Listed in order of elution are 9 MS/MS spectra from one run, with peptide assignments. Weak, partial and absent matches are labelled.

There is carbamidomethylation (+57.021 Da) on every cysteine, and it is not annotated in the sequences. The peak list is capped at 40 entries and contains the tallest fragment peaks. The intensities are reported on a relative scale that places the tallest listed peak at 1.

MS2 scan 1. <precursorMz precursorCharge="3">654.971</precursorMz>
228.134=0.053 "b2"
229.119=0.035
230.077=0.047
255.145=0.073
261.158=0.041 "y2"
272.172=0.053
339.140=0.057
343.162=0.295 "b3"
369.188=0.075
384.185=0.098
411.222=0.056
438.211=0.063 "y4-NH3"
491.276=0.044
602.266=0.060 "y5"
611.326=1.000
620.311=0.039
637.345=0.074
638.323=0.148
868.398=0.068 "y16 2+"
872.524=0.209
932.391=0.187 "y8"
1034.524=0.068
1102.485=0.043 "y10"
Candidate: INDIFNGSGITNDM(+15.99)GHNK
Confidence: fairly high, 90%
Protein match: Phosphopentomutase (deoB, Q8DTU0)

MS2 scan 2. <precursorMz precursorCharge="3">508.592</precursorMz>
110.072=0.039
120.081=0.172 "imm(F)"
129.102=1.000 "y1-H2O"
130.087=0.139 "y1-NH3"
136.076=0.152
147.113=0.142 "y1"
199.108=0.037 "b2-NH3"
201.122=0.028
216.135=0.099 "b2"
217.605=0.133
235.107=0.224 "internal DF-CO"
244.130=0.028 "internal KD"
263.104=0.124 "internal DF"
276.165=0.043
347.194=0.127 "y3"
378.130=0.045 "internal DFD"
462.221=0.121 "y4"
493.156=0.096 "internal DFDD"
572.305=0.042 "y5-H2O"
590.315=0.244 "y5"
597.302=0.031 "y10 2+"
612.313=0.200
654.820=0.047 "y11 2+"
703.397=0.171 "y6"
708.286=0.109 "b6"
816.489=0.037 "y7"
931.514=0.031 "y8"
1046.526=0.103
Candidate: SKDFDDIIKDAEK
Confidence: high, 99%
Protein match: Phosphoserine aminotransferase (serC, Q8DSV3)

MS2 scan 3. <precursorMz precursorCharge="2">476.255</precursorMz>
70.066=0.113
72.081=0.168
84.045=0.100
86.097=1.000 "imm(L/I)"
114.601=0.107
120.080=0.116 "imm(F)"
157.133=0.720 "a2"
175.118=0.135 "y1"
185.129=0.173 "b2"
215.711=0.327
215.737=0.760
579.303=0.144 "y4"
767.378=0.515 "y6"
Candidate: ALSTFAWR
Confidence: fairly high, 90%
Protein match: Prephenate dehydratase (pheA, A0AAX1K5B8)

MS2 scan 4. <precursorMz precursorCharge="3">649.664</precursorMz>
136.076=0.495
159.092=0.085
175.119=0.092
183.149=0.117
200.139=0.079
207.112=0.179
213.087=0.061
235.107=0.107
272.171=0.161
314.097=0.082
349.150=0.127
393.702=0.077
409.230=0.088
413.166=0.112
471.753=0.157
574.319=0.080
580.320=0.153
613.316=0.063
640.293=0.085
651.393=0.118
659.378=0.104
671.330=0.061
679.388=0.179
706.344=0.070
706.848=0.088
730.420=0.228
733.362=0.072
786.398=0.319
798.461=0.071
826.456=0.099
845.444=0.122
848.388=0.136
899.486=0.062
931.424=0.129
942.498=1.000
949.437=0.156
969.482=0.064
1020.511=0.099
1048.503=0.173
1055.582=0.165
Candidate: not identified

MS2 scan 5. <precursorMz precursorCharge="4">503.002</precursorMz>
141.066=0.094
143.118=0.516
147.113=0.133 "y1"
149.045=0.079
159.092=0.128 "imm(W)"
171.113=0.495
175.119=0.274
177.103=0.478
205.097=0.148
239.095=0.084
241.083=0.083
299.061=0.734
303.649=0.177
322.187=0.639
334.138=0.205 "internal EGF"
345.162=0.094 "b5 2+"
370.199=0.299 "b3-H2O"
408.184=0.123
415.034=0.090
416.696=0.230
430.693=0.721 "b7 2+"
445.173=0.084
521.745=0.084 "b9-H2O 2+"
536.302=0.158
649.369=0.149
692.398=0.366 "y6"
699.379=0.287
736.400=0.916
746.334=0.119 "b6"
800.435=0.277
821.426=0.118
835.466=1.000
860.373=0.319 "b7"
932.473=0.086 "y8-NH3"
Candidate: HIHWDGNLSQEGFEIVK
Confidence: fairly high, 90%
Protein match: Sua5/YciO/YrdC/YwlC family protein (IGS65_001690, A0AAX1K366)

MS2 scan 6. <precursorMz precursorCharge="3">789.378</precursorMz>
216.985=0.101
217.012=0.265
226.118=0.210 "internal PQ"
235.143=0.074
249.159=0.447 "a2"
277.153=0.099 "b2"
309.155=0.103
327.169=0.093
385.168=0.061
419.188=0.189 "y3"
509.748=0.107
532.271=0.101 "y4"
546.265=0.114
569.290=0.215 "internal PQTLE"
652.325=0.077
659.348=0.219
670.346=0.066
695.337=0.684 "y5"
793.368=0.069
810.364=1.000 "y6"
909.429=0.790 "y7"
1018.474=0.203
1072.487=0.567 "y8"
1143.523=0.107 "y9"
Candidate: IYPQTLETYNAYVDYLRED
Confidence: fairly high, 90%
Protein match: bis(5'-nucleosyl)-tetraphosphatase (symmetrical) (yqeK, A0AAX1K272)

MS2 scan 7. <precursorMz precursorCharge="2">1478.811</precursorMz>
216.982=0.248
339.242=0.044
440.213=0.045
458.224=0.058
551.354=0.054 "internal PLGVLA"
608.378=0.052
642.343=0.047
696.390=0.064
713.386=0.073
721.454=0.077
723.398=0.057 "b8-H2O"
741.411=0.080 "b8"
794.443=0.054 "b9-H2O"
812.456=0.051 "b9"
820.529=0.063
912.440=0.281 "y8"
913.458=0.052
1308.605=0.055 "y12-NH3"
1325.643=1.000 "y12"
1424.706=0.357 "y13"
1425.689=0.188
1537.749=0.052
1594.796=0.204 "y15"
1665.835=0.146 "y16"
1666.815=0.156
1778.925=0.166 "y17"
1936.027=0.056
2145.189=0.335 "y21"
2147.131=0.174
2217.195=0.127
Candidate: VAGSIEIAAPLGVLAGIVPTTNPTSTTMFK
Confidence: fairly high, 90%
Protein match: Aldehyde-alcohol dehydrogenase (adhE, A0AAX1K2M4)

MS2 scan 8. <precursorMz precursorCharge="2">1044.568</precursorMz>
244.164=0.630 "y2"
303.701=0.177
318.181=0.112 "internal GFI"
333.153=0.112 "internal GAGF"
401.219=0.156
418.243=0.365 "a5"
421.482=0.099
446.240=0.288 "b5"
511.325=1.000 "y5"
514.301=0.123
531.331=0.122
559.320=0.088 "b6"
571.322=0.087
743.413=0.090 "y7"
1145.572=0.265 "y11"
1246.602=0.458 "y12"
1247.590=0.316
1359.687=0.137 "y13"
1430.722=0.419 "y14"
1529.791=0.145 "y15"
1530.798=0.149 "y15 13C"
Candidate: LGAGFIVALTGDVMTMPGLPK
Confidence: fairly high, 90%
Protein match: Formate--tetrahydrofolate ligase (fhs, Q59925)

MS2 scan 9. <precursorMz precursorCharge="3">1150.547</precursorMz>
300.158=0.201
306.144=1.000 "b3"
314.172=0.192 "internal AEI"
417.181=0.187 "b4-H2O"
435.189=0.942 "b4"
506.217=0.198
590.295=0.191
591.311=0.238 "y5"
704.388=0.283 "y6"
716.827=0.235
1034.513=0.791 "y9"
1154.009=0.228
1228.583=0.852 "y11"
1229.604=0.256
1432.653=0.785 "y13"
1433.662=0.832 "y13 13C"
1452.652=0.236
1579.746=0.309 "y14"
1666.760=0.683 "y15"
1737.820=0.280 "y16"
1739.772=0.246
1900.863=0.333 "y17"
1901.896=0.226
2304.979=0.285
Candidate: SFAEIADVAQIFQEYASFGFGHSQDISESLR
Confidence: fairly high, 90%
Protein match: Endonuclease MutS2 (mutS2, Q8DSD1)

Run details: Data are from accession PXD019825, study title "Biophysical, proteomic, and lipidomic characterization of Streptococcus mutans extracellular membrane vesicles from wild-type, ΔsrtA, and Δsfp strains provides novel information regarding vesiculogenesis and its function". Origin (species): Streptococcus mutans serotype C. Recorded for this sample: material: cytoplasmic membrane; medium: Terleckyj defined medium; genotype: sfp deletion. Proteolysis: trypsin. MS/MS acquired on Q Exactive HF.